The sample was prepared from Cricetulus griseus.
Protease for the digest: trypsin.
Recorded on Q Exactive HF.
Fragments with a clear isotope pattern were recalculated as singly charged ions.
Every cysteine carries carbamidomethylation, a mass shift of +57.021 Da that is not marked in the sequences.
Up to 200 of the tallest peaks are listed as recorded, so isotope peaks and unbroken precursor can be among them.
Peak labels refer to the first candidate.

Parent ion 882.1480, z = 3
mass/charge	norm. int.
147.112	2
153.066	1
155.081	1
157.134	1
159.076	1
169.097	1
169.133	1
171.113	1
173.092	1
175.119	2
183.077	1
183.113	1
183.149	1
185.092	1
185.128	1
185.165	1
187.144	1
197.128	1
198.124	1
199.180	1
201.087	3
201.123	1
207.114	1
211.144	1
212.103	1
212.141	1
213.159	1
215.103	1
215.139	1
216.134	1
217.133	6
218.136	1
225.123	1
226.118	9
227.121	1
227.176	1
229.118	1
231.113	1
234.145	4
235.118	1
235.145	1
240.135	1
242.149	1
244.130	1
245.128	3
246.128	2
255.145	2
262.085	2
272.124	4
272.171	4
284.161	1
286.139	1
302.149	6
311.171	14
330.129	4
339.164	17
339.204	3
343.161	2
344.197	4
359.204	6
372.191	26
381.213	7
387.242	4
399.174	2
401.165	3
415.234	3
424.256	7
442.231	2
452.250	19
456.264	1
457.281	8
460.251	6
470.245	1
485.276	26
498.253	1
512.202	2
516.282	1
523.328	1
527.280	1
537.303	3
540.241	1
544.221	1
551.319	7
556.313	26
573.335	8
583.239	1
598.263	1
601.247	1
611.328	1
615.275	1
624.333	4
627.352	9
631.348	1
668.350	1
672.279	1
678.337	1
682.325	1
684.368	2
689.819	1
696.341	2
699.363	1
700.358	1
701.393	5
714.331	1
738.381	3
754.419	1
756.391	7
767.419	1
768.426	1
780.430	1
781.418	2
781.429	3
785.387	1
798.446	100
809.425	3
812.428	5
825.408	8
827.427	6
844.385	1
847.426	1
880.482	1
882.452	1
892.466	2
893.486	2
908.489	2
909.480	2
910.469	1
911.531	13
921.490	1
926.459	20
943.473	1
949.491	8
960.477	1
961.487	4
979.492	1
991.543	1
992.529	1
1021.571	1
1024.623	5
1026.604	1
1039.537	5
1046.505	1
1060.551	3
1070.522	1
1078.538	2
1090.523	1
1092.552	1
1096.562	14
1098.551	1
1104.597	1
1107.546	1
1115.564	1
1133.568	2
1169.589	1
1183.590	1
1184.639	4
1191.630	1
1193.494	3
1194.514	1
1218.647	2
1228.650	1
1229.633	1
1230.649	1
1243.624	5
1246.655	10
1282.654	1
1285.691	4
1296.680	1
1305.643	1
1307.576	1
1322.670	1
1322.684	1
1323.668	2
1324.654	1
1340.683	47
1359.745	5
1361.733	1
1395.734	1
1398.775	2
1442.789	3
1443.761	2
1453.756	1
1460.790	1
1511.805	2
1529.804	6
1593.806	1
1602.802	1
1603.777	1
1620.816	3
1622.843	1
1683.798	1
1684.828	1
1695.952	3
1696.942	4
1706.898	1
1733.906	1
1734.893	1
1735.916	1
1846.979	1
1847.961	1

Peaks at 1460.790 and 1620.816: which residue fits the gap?
The step is 160.026; cysteine (C) with carbamidomethylation has residue mass 160.031 and matches it.

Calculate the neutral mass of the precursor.
2643.422 Da, which is the difference m/z − 1.00728 multiplied by 3.

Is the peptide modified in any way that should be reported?
Yes - cyclisation to pyroglutamate on the N-terminus.

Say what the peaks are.
| m/z | ion |
|---|---|
| 175.119 | y1 +R |
| 272.171 | y2 +P |
| 359.204 | y3 +S |
| 460.251 | y4 +T |
| 573.335 | y5 +L |
| 701.393 | y6 +Q |
| 798.446 | y7 +P |
| 911.531 | y8 +L |
| 456.264 | y8^2+ |
| 1024.623 | y9 +L |
| 1184.639 | y10 +C |
| 1285.691 | y11 +T |
| 1398.775 | y12 +L |
| 1695.952 | y15 +PSI |
| 339.164 | b4 |
| 452.250 | b5 +L |
| 551.319 | b6 +V |
| 812.428 | b8 +NF |
| 949.491 | b9 +H |
| 1133.568 | b11 +PS |
| 1246.655 | b12 +I |
| 1359.745 | b13 +L |
| 1460.790 | b14 +T |
| 1620.816 | b15 +C |
| 1733.906 | b16 +L |
| 1846.979 | b17 +L |
| 255.145 | y2-17 |
| 556.313 | y5-17 |
| 684.368 | y6-17 |
| 780.430 | y7-18 |
| 781.418 | y7-17 |
| 908.489 | y16-17^2+ |
| 1115.564 | b11-18 |
| 1228.650 | b12-18 |
| 1229.633 | b12-17 |
| 1442.789 | b14-18 |
| 1443.761 | b14-17 |
| 1602.802 | b15-18 |
| 311.171 | a4 |
| 424.256 | a5 |
| 921.490 | a9 |
| 171.113 | internal GL |
| 183.113 | internal SI-18 |
| 183.149 | internal LP-28 |
| 185.092 | internal PS |
| 185.165 | internal LV-28 |
| 187.144 | internal LT-28 |
| 197.128 | internal LT-18 |
| 198.124 | internal PQ-28 |
| 199.180 | internal LL-28 |
| 201.123 | internal SI |
| 211.144 | internal LP |
| 213.159 | internal LV |
| 215.139 | internal LT |
| 226.118 | internal PQ |
| 227.176 | internal LL |
| 235.118 | internal HP |
| 242.149 | internal QL |
| 262.085 | internal TC |
| 286.139 | internal TSP |
| 339.204 | internal LPQ |
| 399.174 | internal NFH |
| 527.280 | internal PQLTS |
| 624.333 | internal PQLTSP |
| 227.121 | internal PQ 13C |
| 1696.942 | y15 13C |

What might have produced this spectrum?
  (-17.03)-QGGLLVNFHPSILTCLLPQLTSPR, probability 99%

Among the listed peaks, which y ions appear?
y1, y2, y3, y4, y5, y6, y7, y8, y9, y10, y11, y12 and y15.

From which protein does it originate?
Cullin-associated NEDD8-dissociated protein 1 isoform X2 (Cand1, A0A9J7F529), residues 165 to 188 (shared; other genes: 1).

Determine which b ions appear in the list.
b4, b5, b6, b8, b9, b11, b12, b13, b14, b15, b16 and b17.